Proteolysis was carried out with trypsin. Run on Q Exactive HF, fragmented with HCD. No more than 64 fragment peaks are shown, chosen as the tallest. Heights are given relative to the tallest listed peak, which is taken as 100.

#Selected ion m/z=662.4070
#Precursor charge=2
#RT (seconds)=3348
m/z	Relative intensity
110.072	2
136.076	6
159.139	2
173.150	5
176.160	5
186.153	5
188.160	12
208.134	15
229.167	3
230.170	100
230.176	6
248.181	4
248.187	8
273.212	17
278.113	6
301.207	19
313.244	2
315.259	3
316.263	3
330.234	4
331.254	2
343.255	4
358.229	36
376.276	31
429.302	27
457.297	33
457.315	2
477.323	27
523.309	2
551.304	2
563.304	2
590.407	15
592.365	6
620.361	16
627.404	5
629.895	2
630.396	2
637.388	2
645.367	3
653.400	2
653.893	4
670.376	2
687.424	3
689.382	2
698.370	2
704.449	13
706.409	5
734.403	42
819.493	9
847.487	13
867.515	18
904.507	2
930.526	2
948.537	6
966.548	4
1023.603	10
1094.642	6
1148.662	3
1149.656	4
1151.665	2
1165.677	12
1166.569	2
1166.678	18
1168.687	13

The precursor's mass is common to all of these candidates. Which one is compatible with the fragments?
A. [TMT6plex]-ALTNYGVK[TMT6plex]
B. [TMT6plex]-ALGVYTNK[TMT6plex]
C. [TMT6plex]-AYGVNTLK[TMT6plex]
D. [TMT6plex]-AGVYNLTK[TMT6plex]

Choice D ([TMT6plex]-AGVYNLTK[TMT6plex]). Matched b and y ions stand at 4 for A, 4 for B, 8 for C and 13 for D.

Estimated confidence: very strong, 99%
Identified fragments: intact tag (230.17) | b_5 (734.40) | b_2 (358.23) | b_3 (457.30) | y_1 (376.28) | y_2 (477.32) | a_3 (429.30) | b_1 (301.21) | y_5 (867.52) | a_1 (273.21) | b_4 (620.36) | y_3 (590.41) | y_4 (704.45) | b_6 (847.49) | y_7 (1023.60) | a_6 (819.49) | a_4 (592.37) | Y immonium (136.08) | internal YN (278.11) | b_7 (948.54) | a_5 (706.41) | precursor-NH3 2+ (653.89) | a_2 (330.23) | y_4-NH3 (687.42) | precursor-H2O 2+ (653.40) | b_7-H2O (930.53)